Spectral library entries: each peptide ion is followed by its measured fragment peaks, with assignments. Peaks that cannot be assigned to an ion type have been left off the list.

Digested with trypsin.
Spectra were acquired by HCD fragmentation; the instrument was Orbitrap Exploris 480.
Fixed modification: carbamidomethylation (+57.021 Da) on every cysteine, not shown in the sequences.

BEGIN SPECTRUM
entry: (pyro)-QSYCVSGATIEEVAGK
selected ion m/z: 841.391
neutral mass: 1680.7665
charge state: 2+
129.101 ... 40 y1-H2O
130.085 ... 8 y1-NH3
133.042 ... 82 C(cam) immonium
136.075 ... 88 Y immonium
147.112 ... 22 y1
182.043 ... 9 b2-NH3
187.106 ... 10 y2-NH3
197.127 ... 9 int. TI-H2O
204.133 ... 26 y2
215.137 ... 10 int. TI
216.096 ... 10 int. SGA
228.132 ... 9 int. VAG
275.169 ... 36 y3
334.137 ... 9 a3
344.120 ... 13 b3-H2O
347.134 ... 8 int. CVS
362.132 ... 21 b3
374.237 ... 19 y4
494.165 ... 16 a4
503.285 ... 15 y5
522.160 ... 29 b4
621.222 ... 10 b5
632.323 ... 21 y6
708.255 ... 8 b6
745.408 ... 11 y7
846.453 ... 22 y8
917.490 ... 11 y9
974.506 ... 38 y10
1043.532 ... 11 y11-H2O
1061.538 ... 100 y11
1160.611 ... 22 y12
END SPECTRUM
How sure: firm

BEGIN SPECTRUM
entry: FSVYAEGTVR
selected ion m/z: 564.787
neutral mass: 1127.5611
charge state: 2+
120.080 ... 43 F immonium
136.075 ... 100 Y immonium
158.091 ... 3 y1-NH3
159.112 ... 4 int. SV-CO
169.096 ... 3 int. SV-H2O
173.127 ... 5 int. TV-CO
175.118 ... 25 y1
187.070 ... 3 int. EG
187.106 ... 3 int. SV
201.122 ... 6 int. TV
207.112 ... 81 a2
217.097 ... 9 b2-H2O
235.106 ... 34 b2
316.164 ... 9 b3-H2O
432.254 ... 9 y4
561.295 ... 9 y5
632.332 ... 23 y6
795.393 ... 36 y7
894.461 ... 15 y8
981.492 ... 11 y9
END SPECTRUM
How sure: firm

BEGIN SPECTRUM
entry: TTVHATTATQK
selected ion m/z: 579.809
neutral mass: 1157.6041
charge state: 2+
110.071 ... 100 H immonium
129.102 ... 81 y1-H2O
130.085 ... 33 y1-NH3
147.113 ... 49 y1
173.092 ... 9 int. AT
175.106 ... 8 a2
185.092 ... 35 b2-H2O
203.102 ... 28 b2
209.103 ... 19 int. HA
230.111 ... 6 int. TQ
237.134 ... 12 int. VH
257.158 ... 9 y2-H2O
258.145 ... 22 y2-NH3
275.172 ... 14 y2
284.159 ... 12 b3-H2O
308.172 ... 7 int. VHA
376.218 ... 11 y3
411.237 ... 10 a4
420.221 ... 17 y8-H2O²⁺
420.716 ... 8 y8-NH3²⁺
429.228 ... 55 y8²⁺
439.227 ... 16 b4
447.253 ... 7 y4
478.758 ... 12 y9²⁺
492.254 ... 6 b5-H2O
510.262 ... 16 b5
611.305 ... 8 b6
649.349 ... 22 y6
694.344 ... 8 b7-H2O
703.361 ... 8 y7-NH3
720.384 ... 55 y7
783.399 ... 6 b8
839.438 ... 6 y8-H2O
857.447 ... 30 y8
866.435 ... 11 b9-H2O
867.432 ... 12 b9-H2O iso1
956.521 ... 7 y9
END SPECTRUM
How sure: firm